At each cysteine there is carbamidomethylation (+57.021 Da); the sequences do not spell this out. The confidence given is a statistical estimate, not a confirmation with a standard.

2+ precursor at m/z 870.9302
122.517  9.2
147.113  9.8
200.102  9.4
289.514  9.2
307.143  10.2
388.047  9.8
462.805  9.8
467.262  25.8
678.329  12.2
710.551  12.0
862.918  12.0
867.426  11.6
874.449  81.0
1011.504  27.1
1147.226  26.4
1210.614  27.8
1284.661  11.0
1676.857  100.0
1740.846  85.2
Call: AAGM[Oxidation]ALAQHPVVNASCK
Conf.: strong, 90%
Mods: oxidation on M4
Formula: C72H121N23O23S2
Mass error: +0.7 ppm
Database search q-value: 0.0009
Neutral mass: 1739.846 Da
Labelled peaks: {"1740.846": "p", "874.449": "y8", "1210.614": "y11", "1011.504": "y9", "467.262": "b6-CH4SO", "678.329": "y6", "867.426": "b9", "307.143": "y2", "147.113": "y1", "200.102": "b3"}

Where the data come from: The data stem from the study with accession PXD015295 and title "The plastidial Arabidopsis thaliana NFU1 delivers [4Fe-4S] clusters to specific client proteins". The origin of the sample is Arabidopsis thaliana. The sample: material: seedlings; time: 14 days; extract: anti-GFP co-immunoprecipitate. Proteolysis was carried out with trypsin. The measurements were made on Q Exactive. Fragments with a clear isotope pattern were recalculated as singly charged ions.